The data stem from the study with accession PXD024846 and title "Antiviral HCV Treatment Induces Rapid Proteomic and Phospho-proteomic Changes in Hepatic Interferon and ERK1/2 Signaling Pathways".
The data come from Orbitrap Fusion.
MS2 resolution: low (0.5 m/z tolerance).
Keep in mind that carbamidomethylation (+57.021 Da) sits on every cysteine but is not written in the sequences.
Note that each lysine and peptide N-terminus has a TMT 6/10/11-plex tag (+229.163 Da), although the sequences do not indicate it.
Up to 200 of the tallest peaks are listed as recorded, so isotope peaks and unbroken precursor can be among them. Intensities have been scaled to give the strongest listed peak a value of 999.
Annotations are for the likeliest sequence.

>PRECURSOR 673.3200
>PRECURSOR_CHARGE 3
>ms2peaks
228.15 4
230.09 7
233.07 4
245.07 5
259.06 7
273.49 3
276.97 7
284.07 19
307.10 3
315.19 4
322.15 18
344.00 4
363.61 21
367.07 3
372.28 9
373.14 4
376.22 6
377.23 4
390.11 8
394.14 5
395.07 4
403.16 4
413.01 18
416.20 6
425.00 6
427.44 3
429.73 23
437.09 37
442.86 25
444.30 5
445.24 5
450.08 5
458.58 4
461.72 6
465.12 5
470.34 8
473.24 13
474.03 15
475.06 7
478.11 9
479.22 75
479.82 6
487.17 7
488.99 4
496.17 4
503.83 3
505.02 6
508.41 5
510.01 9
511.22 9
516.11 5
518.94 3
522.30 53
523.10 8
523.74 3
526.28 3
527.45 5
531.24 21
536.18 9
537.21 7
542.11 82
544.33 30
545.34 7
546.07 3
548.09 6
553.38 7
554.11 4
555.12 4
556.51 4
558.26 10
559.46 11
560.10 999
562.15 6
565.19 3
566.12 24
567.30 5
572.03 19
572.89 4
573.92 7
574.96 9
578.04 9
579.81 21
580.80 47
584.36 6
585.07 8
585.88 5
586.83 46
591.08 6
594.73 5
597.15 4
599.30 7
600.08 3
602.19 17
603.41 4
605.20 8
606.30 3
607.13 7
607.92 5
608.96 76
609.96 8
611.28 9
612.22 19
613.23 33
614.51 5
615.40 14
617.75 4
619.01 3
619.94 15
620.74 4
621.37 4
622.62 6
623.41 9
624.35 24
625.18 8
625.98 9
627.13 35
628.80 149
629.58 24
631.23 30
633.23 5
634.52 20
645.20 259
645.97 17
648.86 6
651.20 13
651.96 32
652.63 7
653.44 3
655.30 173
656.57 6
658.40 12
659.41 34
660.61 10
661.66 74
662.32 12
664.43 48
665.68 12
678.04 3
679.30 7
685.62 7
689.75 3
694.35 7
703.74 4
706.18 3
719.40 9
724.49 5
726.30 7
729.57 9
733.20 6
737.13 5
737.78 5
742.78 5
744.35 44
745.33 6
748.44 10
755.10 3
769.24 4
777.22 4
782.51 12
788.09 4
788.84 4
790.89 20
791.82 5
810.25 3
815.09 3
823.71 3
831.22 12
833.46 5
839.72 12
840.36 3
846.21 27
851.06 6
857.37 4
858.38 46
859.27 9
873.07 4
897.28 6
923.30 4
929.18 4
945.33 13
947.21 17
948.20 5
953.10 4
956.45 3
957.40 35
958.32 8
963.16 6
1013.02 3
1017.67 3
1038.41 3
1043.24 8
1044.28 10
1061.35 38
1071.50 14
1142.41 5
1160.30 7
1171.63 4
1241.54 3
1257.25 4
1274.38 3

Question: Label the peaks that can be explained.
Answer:
y3 +DM[+15.9949]R: 437.09
y4 +E: 566.12
y6 +S[+79.9663]L: 846.21
y8 +NT: 1061.35
y8(2+): 531.24
y9(2+) +V: 580.80
b4: 544.33
b5 +S: 631.23
b6 +I: 744.35
b7 +N: 858.38
b8 +V: 957.40
b8(2+): 479.22
b10(2+) +NT: 586.83
y8-H2O(2+): 522.30
y10-H2O(2+): 628.80
y11-H3PO4(2+): 645.20
b5-H2O: 613.23
b4 isotope: 545.34
y4 isotope: 567.30
b6 isotope: 745.33
b7 isotope: 859.27
b8 isotope: 958.32

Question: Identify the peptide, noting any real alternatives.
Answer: GASVSINVNTS[+79.9663]LEDM[+15.9949]R, 95%

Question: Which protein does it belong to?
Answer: Solute carrier family 26 member 6 (SLC26A6, Q9BXS9), residues 606 to 621.

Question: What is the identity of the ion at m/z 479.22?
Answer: m/z 479.22 = b8(2+); the first 8 residues (GASVSINV), charge 2+.

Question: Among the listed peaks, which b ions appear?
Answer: b4, b5, b6, b7, b8 and b10.